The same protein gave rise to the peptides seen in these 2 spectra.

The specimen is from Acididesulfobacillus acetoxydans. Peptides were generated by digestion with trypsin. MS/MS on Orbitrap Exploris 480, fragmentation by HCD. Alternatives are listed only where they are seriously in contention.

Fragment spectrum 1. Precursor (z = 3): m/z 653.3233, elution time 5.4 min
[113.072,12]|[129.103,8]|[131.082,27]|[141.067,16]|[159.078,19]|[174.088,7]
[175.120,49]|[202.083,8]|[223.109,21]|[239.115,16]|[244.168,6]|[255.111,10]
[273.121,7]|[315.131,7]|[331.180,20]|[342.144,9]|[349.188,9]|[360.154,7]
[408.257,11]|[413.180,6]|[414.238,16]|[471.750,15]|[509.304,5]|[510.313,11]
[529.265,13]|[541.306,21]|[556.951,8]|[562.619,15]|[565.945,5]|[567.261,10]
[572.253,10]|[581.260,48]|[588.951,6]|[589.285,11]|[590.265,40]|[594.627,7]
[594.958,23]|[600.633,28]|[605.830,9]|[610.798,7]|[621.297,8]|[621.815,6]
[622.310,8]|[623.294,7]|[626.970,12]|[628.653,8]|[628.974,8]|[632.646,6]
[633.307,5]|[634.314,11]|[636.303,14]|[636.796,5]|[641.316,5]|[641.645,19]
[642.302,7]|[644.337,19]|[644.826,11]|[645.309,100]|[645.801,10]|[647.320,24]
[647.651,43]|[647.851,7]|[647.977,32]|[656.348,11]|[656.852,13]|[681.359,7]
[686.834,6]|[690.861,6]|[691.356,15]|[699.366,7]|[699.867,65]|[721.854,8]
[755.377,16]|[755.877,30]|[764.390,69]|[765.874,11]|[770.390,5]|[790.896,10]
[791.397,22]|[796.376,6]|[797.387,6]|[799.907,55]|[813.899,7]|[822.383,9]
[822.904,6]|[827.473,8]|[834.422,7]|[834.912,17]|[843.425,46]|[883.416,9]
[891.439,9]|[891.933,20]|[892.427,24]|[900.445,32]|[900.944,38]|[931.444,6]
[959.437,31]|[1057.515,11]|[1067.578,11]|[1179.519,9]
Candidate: GTNSAESTEHENRTLRR, very high, 99%
Assignments: 131.082 a2 | 141.067 b2-H2O | 159.078 b2 | 174.088 internal-NS-CO | 175.120 y1 | 202.083 internal-NS | 255.111 b3-H2O | 273.121 b3 | 342.144 b4-H2O | 360.154 b4 | 408.257 y6²⁺ | 413.180 b5-H2O | 541.306 y8²⁺ | 562.619 y14³⁺ | 600.633 y15³⁺ | 605.830 y9²⁺ | 634.314 y16³⁺ | 647.320 precursor-H2O³⁺ | 647.651 precursor-NH3³⁺ | 656.348 y10²⁺ | 656.852 y10²⁺ iso1 | 690.861 y11-H2O²⁺ | 691.356 y11-NH3²⁺ | 699.867 y11²⁺ | 755.377 y12-H2O²⁺ | 755.877 y12-NH3²⁺ | 764.390 y12²⁺ | 790.896 y13-H2O²⁺ | 791.397 y13-NH3²⁺ | 799.907 y13²⁺ | 834.422 y14-H2O²⁺ | 834.912 y14-NH3²⁺ | 843.425 y14²⁺ | 883.416 b16-H2O²⁺ | 891.439 y15-H2O²⁺ | 891.933 y15-NH3²⁺ | 892.427 b16²⁺ | 900.445 y15²⁺ | 900.944 y15²⁺ iso1

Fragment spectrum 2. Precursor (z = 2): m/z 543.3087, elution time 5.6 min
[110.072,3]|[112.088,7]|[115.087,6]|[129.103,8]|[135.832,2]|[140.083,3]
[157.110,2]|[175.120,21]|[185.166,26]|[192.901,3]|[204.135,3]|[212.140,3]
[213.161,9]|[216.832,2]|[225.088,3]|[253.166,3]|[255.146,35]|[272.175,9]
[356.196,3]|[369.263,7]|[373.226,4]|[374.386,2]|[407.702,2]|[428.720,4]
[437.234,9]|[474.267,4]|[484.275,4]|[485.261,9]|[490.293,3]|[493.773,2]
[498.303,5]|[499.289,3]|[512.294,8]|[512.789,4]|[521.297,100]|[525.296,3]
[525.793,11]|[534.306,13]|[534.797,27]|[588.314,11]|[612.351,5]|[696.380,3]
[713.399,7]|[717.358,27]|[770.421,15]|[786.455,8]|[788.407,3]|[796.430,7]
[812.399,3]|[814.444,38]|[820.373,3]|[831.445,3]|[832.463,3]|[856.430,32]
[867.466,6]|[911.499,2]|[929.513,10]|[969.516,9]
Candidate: VIRENTTPR, very high, 99%
Assignments: 112.088 Imm-R-NH3 | 157.110 y1-H2O | 175.120 y1 | 185.166 a2 | 213.161 b2 | 255.146 y2-NH3 | 272.175 y2 | 356.196 y3-NH3 | 369.263 b3 | 373.226 y3 | 428.720 y7-NH3²⁺ | 437.234 y7²⁺ | 474.267 y4 | 485.261 y8-NH3²⁺ | 493.773 y8²⁺ | 498.303 b4 | 534.306 precursor-H2O²⁺ | 534.797 precursor-NH3²⁺ | 588.314 y5 | 612.351 b5 | 696.380 b6-NH3 | 713.399 b6 | 717.358 y6 | 786.455 a7 | 796.430 b7-H2O | 814.444 b7 | 856.430 y7-NH3 | 911.499 b8 | 969.516 y8-NH3

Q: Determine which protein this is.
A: Acetoacetate-CoA ligase/acetate-CoA ligase (DEACI_0118, A0A8S0WDS1).

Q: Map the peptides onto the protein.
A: GTNSAESTEHENRTLRR (301-317), VIRENTTPR (669-677).

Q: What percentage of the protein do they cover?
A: 4%, that is 26 of 735 residues.